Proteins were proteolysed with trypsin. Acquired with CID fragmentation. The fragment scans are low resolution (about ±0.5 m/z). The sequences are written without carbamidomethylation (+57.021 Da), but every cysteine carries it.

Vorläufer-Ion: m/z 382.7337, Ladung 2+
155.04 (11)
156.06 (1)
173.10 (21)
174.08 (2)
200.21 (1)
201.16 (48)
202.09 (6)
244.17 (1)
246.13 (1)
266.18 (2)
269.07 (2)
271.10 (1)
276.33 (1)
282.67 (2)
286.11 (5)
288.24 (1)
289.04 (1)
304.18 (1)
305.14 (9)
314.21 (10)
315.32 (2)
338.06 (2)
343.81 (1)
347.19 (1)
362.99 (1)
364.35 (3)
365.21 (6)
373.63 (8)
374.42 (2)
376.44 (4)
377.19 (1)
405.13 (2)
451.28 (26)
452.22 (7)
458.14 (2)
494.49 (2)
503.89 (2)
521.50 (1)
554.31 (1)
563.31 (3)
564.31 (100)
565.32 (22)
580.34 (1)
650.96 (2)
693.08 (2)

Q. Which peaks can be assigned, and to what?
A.
173.10 a2+
201.16 b2+
282.67 y5++
286.11 a3+
314.21 b3+
451.28 y4+
452.22 y4+ iso1
564.31 y5+
565.32 y5+ iso1

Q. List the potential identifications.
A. AEIANIK[Label:13C(6)]
Reliability: fairly confident, 90%

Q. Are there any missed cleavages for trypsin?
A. No missed sites.

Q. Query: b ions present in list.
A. b2 and b3.